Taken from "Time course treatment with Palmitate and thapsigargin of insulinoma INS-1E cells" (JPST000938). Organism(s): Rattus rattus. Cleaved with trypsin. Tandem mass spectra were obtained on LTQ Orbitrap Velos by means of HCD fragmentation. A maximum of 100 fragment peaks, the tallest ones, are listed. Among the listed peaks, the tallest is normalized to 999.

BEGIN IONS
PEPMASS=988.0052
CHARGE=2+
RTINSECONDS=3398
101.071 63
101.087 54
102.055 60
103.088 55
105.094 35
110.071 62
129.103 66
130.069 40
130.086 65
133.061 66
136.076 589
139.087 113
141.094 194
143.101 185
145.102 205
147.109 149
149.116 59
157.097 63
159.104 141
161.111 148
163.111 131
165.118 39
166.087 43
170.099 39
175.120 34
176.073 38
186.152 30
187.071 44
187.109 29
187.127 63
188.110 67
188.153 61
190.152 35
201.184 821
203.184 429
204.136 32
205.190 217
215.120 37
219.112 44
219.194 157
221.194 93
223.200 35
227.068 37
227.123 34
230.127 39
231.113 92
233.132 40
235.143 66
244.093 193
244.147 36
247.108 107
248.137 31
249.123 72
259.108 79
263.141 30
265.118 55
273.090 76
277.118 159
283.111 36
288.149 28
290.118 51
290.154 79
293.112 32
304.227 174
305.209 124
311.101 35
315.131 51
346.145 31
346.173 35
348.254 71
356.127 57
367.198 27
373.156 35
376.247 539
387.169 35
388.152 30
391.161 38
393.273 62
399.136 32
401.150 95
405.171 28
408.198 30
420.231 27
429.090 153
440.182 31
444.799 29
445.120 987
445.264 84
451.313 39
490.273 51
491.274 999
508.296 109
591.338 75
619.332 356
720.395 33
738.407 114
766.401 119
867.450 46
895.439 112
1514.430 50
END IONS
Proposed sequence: [iTRAQ8plex]-ADQFEYVM[Oxidation]YGK[iTRAQ8plex], probability 0.98
Formula: C76[13C]14H135N19[15N]2O26S; Precursor error: -3.0 ppm; Backbone bonds with an ion: 6 of 10; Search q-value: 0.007; Residues the ladder does not order: Y6-G10
Assignments: 491.274 -> b2 | 136.076 -> immonium Y | 376.247 -> b1 | 619.332 -> b3 | 305.209 -> whole tag | 766.401 -> b4 | 738.407 -> a4 | 895.439 -> b5 | 591.338 -> a3 | 348.254 -> a1 | 101.071 -> immonium Q | 102.055 -> immonium E | 867.450 -> a5 | 451.313 -> y1 | 391.161 -> internal-DQF | 387.169 -> internal-QFE-H2O | 440.182 -> internal-FEY | 405.171 -> internal-QFE